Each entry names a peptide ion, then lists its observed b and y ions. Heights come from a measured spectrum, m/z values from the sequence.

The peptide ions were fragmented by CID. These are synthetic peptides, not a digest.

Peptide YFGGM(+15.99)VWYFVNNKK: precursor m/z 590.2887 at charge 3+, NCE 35
729.864 <100.0> [y12 2+] 803.398 <13.5> [y13 2+] 311.139 <6.8> [b2] 572.217 <3.9> [b5]
701.353 <2.4> [y11 2+] 912.494 <0.8> [y7] 503.294 <0.8> [y4] 749.430 <0.8> [y6]
456.751 <0.6> [y7 2+] 368.160 <0.5> [b3] 672.842 <0.5> [y10 2+] 857.365 <0.4> [b7]
375.219 <0.4> [y6 2+] 425.182 <0.4> [b4] 301.685 <0.3> [y5 2+] 811.877 <0.3> [b13 2+]
671.286 <0.3> [b6] 602.362 <0.2> [y5] 1020.428 <0.2> [b8] 389.251 <0.2> [y3]
1098.573 <0.2> [y8] 1167.497 <0.2> [b9] 275.208 <0.1> [y2] 599.324 <0.1> [y9 2+]
252.150 <0.1> [y4 2+] 1197.641 <0.1> [y9]

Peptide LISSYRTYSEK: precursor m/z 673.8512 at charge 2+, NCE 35
1120.527 <100.0> [y9] 560.767 <86.3> [y9 2+] 1200.589 <43.1> [b10] 617.309 <34.0> [y10 2+]
984.515 <19.8> [b8] 1033.495 <15.0> [y8] 946.463 <14.8> [y7] 1071.547 <14.3> [b9]
363.187 <9.7> [y3] 517.251 <9.6> [y8 2+] 783.400 <9.3> [y6] 720.404 <8.5> [b6]
627.298 <7.9> [y5] 227.175 <7.8> [b2] 526.251 <5.2> [y4] 821.452 <4.7> [b7]
276.155 <3.0> [y2] 314.153 <2.7> [y5 2+] 314.207 <2.7> [b3] 1233.611 <2.0> [y10]
600.798 <2.0> [b10 2+] 536.277 <2.0> [b9 2+] 411.229 <1.8> [b7 2+] 473.735 <1.2> [y7 2+]
564.303 <1.1> [b5] 401.239 <0.7> [b4] 492.761 <0.4> [b8 2+] 392.203 <0.2> [y6 2+]

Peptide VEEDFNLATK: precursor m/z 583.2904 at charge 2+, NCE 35
937.463 <100.0> [y8] 229.118 <26.6> [b2] 808.420 <23.5> [y7] 693.393 <12.2> [y6]
546.325 <9.5> [y5] 319.198 <6.9> [y3] 1066.505 <5.9> [y9] 473.188 <5.8> [b4]
533.756 <4.5> [y9 2+] 358.161 <4.3> [b3] 432.282 <4.2> [y4] 248.160 <4.1> [y2]
918.420 <3.3> [b8] 847.383 <3.2> [b7] 620.256 <2.7> [b5] 469.235 <1.9> [y8 2+]
1019.468 <1.7> [b9] 734.299 <1.5> [b6] 404.714 <0.3> [y7 2+] 347.200 <0.2> [y6 2+]

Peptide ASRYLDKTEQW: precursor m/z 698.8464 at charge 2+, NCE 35
706.352 <100.0> [b6] 596.801 <58.5> [b10 2+] 834.447 <52.1> [b7] 1064.537 <51.4> [b9]
591.325 <46.3> [b5] 315.178 <43.9> [b3] 691.341 <24.0> [y5] 563.246 <16.5> [y4]
806.368 <13.5> [y6] 532.772 <11.4> [b9 2+] 333.156 <11.4> [y2] 935.495 <11.4> [b8]
478.241 <9.8> [b4] 468.251 <6.9> [b8 2+] 1082.515 <5.8> [y8] 663.328 <5.3> [y10 2+]
1192.596 <5.0> [b10] 619.812 <5.0> [y9 2+] 541.761 <4.3> [y8 2+] 919.452 <4.1> [y7]
460.230 <3.2> [y7 2+] 205.097 <3.1> [y1] 417.727 <2.0> [b7 2+] 462.198 <1.7> [y3]
296.166 <0.8> [b5 2+] 1238.616 <0.2> [y9] 346.174 <0.1> [y5 2+] 1325.648 <0.1> [y10]

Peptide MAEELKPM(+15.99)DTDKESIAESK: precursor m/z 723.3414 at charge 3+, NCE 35
702.349 <100.0> [b6] 983.470 <51.8> [y17 2+] 854.427 <40.5> [y15 2+] 967.940 <40.2> [b17 2+]
797.885 <36.9> [y14 2+] 639.273 <31.7> [b11 2+] 554.280 <28.3> [y10 2+] 918.948 <23.7> [y16 2+]
1277.539 <21.8> [b11] 634.341 <20.5> [y6] 733.838 <19.0> [y13 2+] 446.243 <18.3> [y8 2+]
574.254 <15.9> [b5] 234.145 <14.7> [y2] 1061.464 <14.3> [b9] 799.402 <14.0> [b7]
763.383 <13.1> [y7] 703.321 <12.1> [b12 2+] 891.478 <11.9> [y8] 461.170 <11.4> [b4]
434.225 <8.1> [y4] 332.127 <7.9> [b3] 1011.456 <7.4> [b18 2+] 903.418 <7.0> [b16 2+]
685.311 <6.9> [y12 2+] 547.309 <6.6> [y5] 382.195 <5.8> [y7 2+] 611.794 <5.7> [y11 2+]
767.842 <5.6> [b13 2+] 1006.505 <5.2> [y9] 946.437 <5.0> [b8] 400.205 <4.7> [b7 2+]
363.187 <4.4> [y3] 1107.553 <4.2> [y10] 531.236 <4.2> [b9 2+] 811.358 <4.0> [b14 2+]
1466.668 <3.9> [y13] 867.900 <3.6> [b15 2+] 1222.580 <2.9> [y11] 473.722 <2.7> [b8 2+]
1162.512 <1.4> [b10] 274.158 <1.2> [y5 2+] 317.674 <1.1> [y6 2+] 1405.634 <0.5> [b12]
203.085 <0.2> [b2]

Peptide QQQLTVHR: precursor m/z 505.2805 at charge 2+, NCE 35
498.267 <100.0> [b4] 512.294 <66.7> [y4] 753.437 <66.6> [y6] 175.119 <57.9> [y1]
312.178 <55.0> [y2] 441.251 <50.8> [y7 2+] 625.378 <45.2> [y5] 411.246 <44.9> [y3]
835.442 <39.7> [b7] 418.225 <27.2> [b7 2+] 881.495 <25.1> [y7] 257.124 <24.9> [b2]
377.222 <24.0> [y6 2+] 698.383 <17.0> [b6] 599.315 <15.7> [b5] 385.183 <14.1> [b3]
313.193 <9.3> [y5 2+]

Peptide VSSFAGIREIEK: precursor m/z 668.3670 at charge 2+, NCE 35
844.489 <100.0> [y7] 1189.621 <97.7> [b11] 618.833 <91.1> [y11 2+] 575.317 <86.3> [y10 2+]
1060.579 <77.0> [b10] 915.526 <72.4> [y8] 947.495 <41.9> [b9] 531.801 <23.9> [y9 2+]
1149.626 <23.4> [y10] 787.467 <21.1> [y6] 276.155 <19.1> [y2] 389.239 <16.9> [y3]
674.383 <16.5> [y5] 1062.594 <15.7> [y9] 818.452 <14.1> [b8] 474.251 <9.2> [b9 2+]
518.282 <8.6> [y4] 458.267 <7.7> [y8 2+] 530.793 <4.8> [b10 2+] 492.245 <4.2> [b5]
1236.658 <3.6> [y11] 595.314 <3.4> [b11 2+] 662.351 <3.3> [b7] 394.237 <2.6> [y6 2+]
549.267 <2.5> [b6] 274.140 <1.6> [b3] 409.730 <1.6> [b8 2+] 421.208 <1.5> [b4]

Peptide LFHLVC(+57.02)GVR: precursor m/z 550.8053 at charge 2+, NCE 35
420.729 <100.0> [y7 2+] 590.308 <28.0> [y5] 703.392 <26.9> [y6] 398.219 <19.5> [b3]
494.263 <15.1> [y8 2+] 840.451 <14.4> [y7] 511.303 <13.0> [b4] 491.239 <11.7> [y4]
610.371 <7.5> [b5] 331.209 <4.3> [y3] 926.492 <4.3> [b8] 770.402 <3.2> [b6]
261.160 <2.9> [b2] 175.119 <2.1> [y1] 246.123 <1.5> [y4 2+] 463.749 <1.3> [b8 2+]
827.423 <1.1> [b7] 385.705 <0.9> [b6 2+] 987.519 <0.8> [y8] 274.187 <0.7> [y2]
352.200 <0.6> [y6 2+] 256.155 <0.5> [b4 2+] 414.215 <0.5> [b7 2+]

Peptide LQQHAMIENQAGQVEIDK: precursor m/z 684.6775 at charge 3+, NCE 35
788.415 <100.0> [y7] 632.809 <89.1> [b11 2+] 597.290 <85.8> [b10 2+] 859.452 <66.3> [y8]
895.946 <24.3> [b16 2+] 504.266 <19.2> [y4] 603.335 <18.2> [y5] 822.429 <18.1> [b7]
953.460 <16.7> [b17 2+] 951.472 <16.1> [b8] 615.802 <15.1> [y11 2+] 725.349 <14.8> [b13 2+]
774.883 <12.8> [b14 2+] 709.345 <10.7> [b6] 533.261 <9.9> [b9 2+] 551.280 <9.0> [y10 2+]
661.320 <8.9> [b12 2+] 731.393 <8.4> [y6] 375.224 <8.2> [y3] 476.239 <7.7> [b8 2+]
987.511 <6.1> [y9] 262.140 <5.7> [y2] 1101.553 <4.4> [y10] 1065.515 <3.9> [b9]
494.259 <3.5> [y9 2+] 578.305 <2.8> [b5] 411.718 <2.3> [b7 2+] 430.230 <2.2> [y8 2+]
1193.573 <2.0> [b10] 905.941 <2.0> [y16 2+] 841.912 <1.9> [y15 2+] 1230.596 <1.4> [y11]
773.383 <1.2> [y14 2+] 507.267 <1.2> [b4] 242.150 <1.2> [b2] 737.864 <1.0> [y13 2+]
355.176 <0.9> [b6 2+] 366.200 <0.6> [y6 2+] 394.711 <0.5> [y7 2+] 1264.610 <0.4> [b11]
1321.632 <0.3> [b12] 370.208 <0.3> [b3]

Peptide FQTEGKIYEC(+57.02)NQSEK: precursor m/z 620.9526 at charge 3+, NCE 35
793.351 <100.0> [b13 2+] 793.362 <100.0> [y13 2+] 742.838 <12.0> [y12 2+] 276.134 <11.1> [b2]
276.155 <11.1> [y2] 678.317 <5.4> [y11 2+] 765.320 <3.8> [y6] 857.391 <2.7> [y14 2+]
857.872 <2.7> [b14 2+] 894.362 <2.4> [y7] 605.289 <1.9> [y5] 529.216 <1.8> [y8 2+]
377.182 <1.6> [b3] 484.248 <1.3> [b8 2+] 383.163 <1.1> [y6 2+] 649.806 <1.0> [y10 2+]
506.225 <0.9> [b4] 804.425 <0.8> [b7] 363.187 <0.6> [y3] 1057.426 <0.6> [y8]
548.769 <0.6> [b9 2+] 1170.510 <0.6> [y9] 447.685 <0.4> [y7 2+] 749.835 <0.4> [b12 2+]
1096.531 <0.4> [b9] 691.341 <0.3> [b6] 563.246 <0.3> [b5] 1256.562 <0.2> [b10]
246.127 <0.2> [y4 2+] 967.488 <0.1> [b8] 1298.604 <0.1> [y10] 491.246 <0.1> [y4]
1355.626 <0.1> [y11] 182.097 <0.1> [y3 2+]

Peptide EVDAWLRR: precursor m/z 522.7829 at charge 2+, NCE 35
351.214 <100.0> [y5 2+] 458.262 <25.8> [y7 2+] 870.447 <9.3> [b7] 175.119 <6.2> [y1]
408.727 <4.0> [y6 2+] 444.304 <2.4> [y3] 315.695 <1.6> [y4 2+] 630.383 <1.5> [y4]
816.448 <1.3> [y6] 601.262 <0.9> [b5] 415.182 <0.7> [b4] 701.421 <0.6> [y5]
344.145 <0.6> [b3] 331.220 <0.6> [y2] 229.118 <0.4> [b2] 714.346 <0.2> [b6]
915.516 <0.2> [y7]

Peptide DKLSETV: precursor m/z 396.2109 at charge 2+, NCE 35
674.336 <100.0> [b6] 548.293 <78.3> [y5] 573.288 <40.2> [b5] 444.245 <39.2> [b4]
244.129 <32.1> [b2] 219.134 <31.3> [y2] 348.177 <25.2> [y3] 357.213 <20.3> [b3]
435.209 <16.1> [y4] 118.086 <13.3> [y1] 337.671 <12.7> [b6 2+] 676.388 <2.0> [y6]
287.148 <0.3> [b5 2+]

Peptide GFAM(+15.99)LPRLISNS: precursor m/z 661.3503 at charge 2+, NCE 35
1015.576 <100.0> [b9] 786.447 <66.1> [y7] 536.254 <40.8> [b5] 608.829 <36.8> [b11 2+]
307.125 <23.1> [y3] 1102.608 <20.2> [b10] 508.292 <19.9> [b9 2+] 559.305 <19.8> [y10 2+]
899.531 <14.9> [y8] 902.492 <14.5> [b8] 551.807 <8.1> [b10 2+] 423.170 <8.0> [b4]
1046.566 <6.9> [y9] 420.209 <6.9> [y4] 789.408 <6.8> [b7] 633.307 <6.3> [b6]
533.293 <5.1> [y5] 451.749 <4.8> [b8 2+] 220.093 <4.2> [y2] 276.134 <3.6> [b3]
523.787 <2.9> [y9 2+] 689.394 <2.9> [y6] 205.097 <2.0> [b2] 1117.603 <1.9> [y10]
632.840 <1.1> [y11 2+] 395.207 <0.8> [b7 2+] 393.727 <0.4> [y7 2+] 450.269 <0.1> [y8 2+]
1216.651 <0.1> [b11]

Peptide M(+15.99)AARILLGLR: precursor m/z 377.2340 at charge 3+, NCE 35
458.309 <100.0> [y4] 345.224 <75.5> [y3] 393.239 <23.0> [b7 2+] 491.830 <21.8> [y9 2+]
559.302 <21.0> [b5] 672.386 <13.7> [b6] 420.793 <6.4> [y7 2+] 288.203 <6.4> [y2]
571.393 <5.4> [y5] 446.218 <4.0> [b4] 175.119 <3.0> [y1] 478.292 <1.2> [b9 2+]
290.117 <1.1> [b3] 173.116 <0.9> [y3 2+] 684.477 <0.8> [y6] 342.742 <0.7> [y6 2+]
842.492 <0.3> [b8] 144.605 <0.1> [y2 2+] 785.470 <0.1> [b7] 286.200 <0.1> [y5 2+]
955.576 <0.1> [b9]